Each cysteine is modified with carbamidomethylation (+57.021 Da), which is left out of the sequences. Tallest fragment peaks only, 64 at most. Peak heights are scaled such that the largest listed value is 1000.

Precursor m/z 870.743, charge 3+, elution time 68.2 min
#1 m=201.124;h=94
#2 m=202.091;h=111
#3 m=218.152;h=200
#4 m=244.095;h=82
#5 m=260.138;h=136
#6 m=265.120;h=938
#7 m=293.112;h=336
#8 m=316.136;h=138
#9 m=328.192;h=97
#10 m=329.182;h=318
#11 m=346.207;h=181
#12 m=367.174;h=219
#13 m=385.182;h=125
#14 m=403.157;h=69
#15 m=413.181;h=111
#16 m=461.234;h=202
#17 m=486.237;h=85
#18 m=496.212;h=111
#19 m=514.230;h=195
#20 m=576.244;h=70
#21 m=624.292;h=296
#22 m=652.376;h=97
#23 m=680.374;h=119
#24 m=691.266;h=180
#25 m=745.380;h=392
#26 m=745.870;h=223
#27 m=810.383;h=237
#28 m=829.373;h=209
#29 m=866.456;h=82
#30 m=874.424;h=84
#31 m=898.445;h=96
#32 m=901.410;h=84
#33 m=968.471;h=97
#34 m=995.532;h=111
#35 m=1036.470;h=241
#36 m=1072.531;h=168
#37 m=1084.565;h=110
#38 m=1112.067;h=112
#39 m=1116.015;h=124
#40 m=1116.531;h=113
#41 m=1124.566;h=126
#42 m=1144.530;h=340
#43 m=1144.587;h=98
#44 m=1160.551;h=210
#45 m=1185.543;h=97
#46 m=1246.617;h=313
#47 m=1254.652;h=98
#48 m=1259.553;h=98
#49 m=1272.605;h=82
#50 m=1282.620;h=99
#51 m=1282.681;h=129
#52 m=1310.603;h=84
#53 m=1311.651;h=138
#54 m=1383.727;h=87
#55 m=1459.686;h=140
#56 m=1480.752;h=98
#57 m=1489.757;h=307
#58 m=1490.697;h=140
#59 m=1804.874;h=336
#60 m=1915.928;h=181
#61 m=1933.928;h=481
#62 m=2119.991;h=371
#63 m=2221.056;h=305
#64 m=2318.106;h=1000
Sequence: YEPTWESIDSRPLPEWYDQAK [very strong, 99%]
Share of listed intensity explained: 58%
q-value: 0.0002
Stretches of unproven order: Y1-E2, S7-D9, S10-R11, P12-L13, P14-E15, A20-K21
Assigned peaks: 218.152: y2, 346.207: y3, 461.234: y4, 624.292: y5, 810.383: y6, 1036.470: y8, 1246.617: y10, 1489.757: y12, 745.380: y12++, 1804.874: y15, 1933.928: y16, 2119.991: y17, 2221.056: y18, 2318.106: y19, 293.112: b2, 201.124: y2-NH3, 329.182: y3-NH3, 1915.928: y16-H2O, 265.120: a2, 413.181: internal PEW, 514.230: internal EPTW, 576.244: internal PEWY

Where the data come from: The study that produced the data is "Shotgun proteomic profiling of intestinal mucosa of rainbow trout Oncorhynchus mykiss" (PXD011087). Origin (species): Oncorhynchus mykiss. Rainbow trout were bath-exposed to Yersinia ruckeri biotype 1 (CSF007-82) or biotype 2 (A7959-11), or mock-exposed to sterile broth, and the posterior intestinal mucosa was sampled to profile proteome changes. Pools of three fish form three biological replicates per group; these runs are the information-dependent acquisition runs at 3 days post exposure. Recorded for this sample: material: posterior intestinal mucosa; treatment: Yersinia ruckeri biotype 2 (A7959-11) bath exposure; time: 3 days post exposure; extract: FASP tryptic digest. Proteins were subjected to digestion with trypsin. These spectra were measured on TripleTOF 5600.